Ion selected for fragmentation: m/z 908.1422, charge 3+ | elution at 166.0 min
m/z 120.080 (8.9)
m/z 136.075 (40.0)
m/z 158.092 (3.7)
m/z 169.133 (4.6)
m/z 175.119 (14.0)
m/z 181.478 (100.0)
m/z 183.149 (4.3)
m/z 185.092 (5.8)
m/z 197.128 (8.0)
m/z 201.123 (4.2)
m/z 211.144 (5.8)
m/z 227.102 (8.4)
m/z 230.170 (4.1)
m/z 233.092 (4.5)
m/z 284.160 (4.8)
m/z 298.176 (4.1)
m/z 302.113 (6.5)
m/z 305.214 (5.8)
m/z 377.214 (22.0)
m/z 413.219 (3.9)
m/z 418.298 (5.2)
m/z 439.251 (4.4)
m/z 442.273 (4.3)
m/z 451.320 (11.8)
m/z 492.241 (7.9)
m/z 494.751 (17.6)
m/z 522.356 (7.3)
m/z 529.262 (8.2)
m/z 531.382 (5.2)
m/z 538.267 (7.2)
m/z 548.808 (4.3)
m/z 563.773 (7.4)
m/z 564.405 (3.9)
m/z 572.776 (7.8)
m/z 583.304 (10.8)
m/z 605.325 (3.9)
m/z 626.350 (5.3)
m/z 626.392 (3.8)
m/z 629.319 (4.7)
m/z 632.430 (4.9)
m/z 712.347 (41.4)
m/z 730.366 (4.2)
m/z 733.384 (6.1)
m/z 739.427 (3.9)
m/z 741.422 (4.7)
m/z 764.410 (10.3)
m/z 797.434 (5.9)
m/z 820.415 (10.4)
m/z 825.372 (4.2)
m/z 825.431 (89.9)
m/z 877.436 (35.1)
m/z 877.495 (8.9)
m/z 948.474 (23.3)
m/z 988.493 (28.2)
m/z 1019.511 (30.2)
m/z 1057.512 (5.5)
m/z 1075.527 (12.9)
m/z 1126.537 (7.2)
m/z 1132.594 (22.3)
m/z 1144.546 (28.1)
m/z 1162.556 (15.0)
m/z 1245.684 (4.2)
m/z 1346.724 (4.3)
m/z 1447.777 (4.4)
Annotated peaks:
175.119: y1
377.214: y3
492.241: y4
605.325: y5
733.384: y6
820.415: y7
877.436: y8
948.474: y9
1019.511: y10
1132.594: y11
1245.684: y12
1346.724: y13
1447.777: y14
583.304: b2
712.347: b3
825.431: b4
988.493: b5
1075.527: b6
1162.556: b7
158.092: y1-NH3
1057.512: b6-H2O
1144.546: b7-H2O
797.434: a4
201.123: internal SL
136.075: imm(Y)
305.214: tag ion
Peptide matches: {"[TMTpro]-YDELYSSLTTLLAAGSQLDTTR": "high"}
Formula: C113[13C]7H193N27[15N]2O42
Theoretical neutral mass: 2721.4033 Da
Bond coverage: 19 of 21
Protein's organism: Mus musculus

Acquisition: The study's record names Homo sapiens and Mus musculus. Conditions of this sample: run type: fraction series; material: hippocampus; tmt channels: wild type and Crbn knockout mice (4 each); fraction: 7. Proteins were cut into peptides with trypsin. Run on Orbitrap Eclipse, fragmented with HCD.